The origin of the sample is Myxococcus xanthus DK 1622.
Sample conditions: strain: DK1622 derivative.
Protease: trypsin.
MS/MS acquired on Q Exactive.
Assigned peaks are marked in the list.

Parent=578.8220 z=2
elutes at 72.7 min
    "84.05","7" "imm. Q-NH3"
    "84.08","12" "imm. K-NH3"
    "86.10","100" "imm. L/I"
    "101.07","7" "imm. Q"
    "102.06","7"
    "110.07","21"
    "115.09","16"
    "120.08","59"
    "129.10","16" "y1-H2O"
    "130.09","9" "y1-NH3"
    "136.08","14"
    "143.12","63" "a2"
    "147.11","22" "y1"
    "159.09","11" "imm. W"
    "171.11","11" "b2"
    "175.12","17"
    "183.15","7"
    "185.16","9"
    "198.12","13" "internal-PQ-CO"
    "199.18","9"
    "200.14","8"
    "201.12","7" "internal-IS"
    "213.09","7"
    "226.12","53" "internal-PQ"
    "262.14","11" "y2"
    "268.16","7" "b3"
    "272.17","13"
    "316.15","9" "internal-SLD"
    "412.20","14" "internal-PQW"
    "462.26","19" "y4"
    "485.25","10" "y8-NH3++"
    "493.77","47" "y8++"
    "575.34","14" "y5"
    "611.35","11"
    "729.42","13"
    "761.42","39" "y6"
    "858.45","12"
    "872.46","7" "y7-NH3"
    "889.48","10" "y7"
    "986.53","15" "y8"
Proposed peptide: GIPQWISLDK
Match confidence: firm, 99%
PTMs: none; Molecular formula: C54H85N13O15; Precursor error: +0.6 ppm; Bonds covered: 7 of 9; From protein: Small ribosomal subunit protein uS4A (rpsD1, Q1D749); Protein positions: 168-177; Measured neutral mass: 1155.629 Da